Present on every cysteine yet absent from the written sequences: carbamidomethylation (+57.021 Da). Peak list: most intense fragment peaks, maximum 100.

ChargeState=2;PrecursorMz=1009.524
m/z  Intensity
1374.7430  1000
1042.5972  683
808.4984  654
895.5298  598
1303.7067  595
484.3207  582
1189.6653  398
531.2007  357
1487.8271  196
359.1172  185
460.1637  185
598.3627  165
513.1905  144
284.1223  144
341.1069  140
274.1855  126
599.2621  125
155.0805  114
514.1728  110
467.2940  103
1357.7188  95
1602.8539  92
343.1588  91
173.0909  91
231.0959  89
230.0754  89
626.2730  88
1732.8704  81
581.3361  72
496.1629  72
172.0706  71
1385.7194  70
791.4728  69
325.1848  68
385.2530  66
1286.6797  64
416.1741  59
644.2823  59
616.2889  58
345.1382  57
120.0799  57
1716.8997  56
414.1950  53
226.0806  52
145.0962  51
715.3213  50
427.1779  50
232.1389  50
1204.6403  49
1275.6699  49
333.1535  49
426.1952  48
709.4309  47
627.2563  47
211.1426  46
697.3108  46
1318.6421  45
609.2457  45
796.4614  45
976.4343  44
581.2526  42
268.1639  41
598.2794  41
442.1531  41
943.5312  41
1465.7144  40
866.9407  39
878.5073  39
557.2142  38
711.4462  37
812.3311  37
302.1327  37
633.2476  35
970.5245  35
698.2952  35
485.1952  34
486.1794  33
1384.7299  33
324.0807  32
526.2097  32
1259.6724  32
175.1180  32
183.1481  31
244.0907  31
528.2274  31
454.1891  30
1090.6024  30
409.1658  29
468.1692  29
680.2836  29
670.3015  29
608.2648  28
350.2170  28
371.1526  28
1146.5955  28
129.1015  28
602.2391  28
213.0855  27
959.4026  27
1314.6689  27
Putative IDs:
1) ATENDIANFFSPLNPIRV - 99%
Modified residues: none
Formula: C91H140N24O28
Monoisotopic mass: 2017.0269 Da
Explained intensity: 81%
Backbone bonds with an ion: 14 of 17
From protein: Heterogeneous nuclear ribonucleoprotein H3 (HNRNPH3, P31942)
Location: 206-223
Protein's organism: Homo sapiens
Order taken from the database: A1-T2, P15-I16, R17-V18
Labelled peaks: [(120.0799, "F immonium"), (145.0962, "a2+"), (155.0805, "b2-H2O+"), (173.0909, "b2+"), (183.1481, "internal PL-CO"), (211.1426, "internal PL"), (213.0855, "internal TE-H2O"), (226.0806, "internal EN-H2O"), (230.0754, "internal ND"), (231.0959, "internal TE"), (244.0907, "internal EN"), (274.1855, "y2+"), (284.1223, "b3-H2O+"), (302.1327, "b3+"), (325.1848, "internal PLN"), (333.1535, "internal ANF"), (341.1069, "internal END-H2O"), (343.1588, "internal NDI"), (345.1382, "internal TEN"), (359.1172, "internal END"), (414.1950, "internal NDIA"), (416.1741, "b4+"), (460.1637, "internal TEND"), (467.2940, "y4-NH3+"), (484.3207, "y4+"), (513.1905, "b5-H2O+"), (514.1728, "b5-NH3+"), (531.2007, "b5+"), (581.3361, "y5-NH3+"), (598.3627, "y5+"), (616.2889, "a6+"), (626.2730, "b6-H2O+"), (627.2563, "b6-NH3+"), (644.2823, "b6+"), (697.3108, "b7-H2O+"), (698.2952, "b7-NH3+"), (711.4462, "y6+"), (715.3213, "b7+"), (791.4728, "y7-NH3+"), (808.4984, "y7+"), (812.3311, "b8-NH3+"), (878.5073, "y8-NH3+"), (895.5298, "y8+"), (959.4026, "b9-NH3+"), (976.4343, "b9+"), (1042.5972, "y9+"), (1189.6653, "y10+"), (1286.6797, "y11-NH3+"), (1303.7067, "y11+"), (1357.7188, "y12-NH3+"), (1374.7430, "y12+"), (1487.8271, "y13+"), (1602.8539, "y14+"), (1716.8997, "y15+")]

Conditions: Biological source: Homo sapiens. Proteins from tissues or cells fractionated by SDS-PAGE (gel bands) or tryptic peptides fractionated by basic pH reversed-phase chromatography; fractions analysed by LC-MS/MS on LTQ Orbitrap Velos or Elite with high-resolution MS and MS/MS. Conditions of this sample: clinical group: histologically normal; time: adult; material: monocytes; extract: basic reversed-phase peptide fractionation; method: basic reversed-phase fractionation, LTQ Orbitrap Elite; fraction: 05. These are HCD spectra.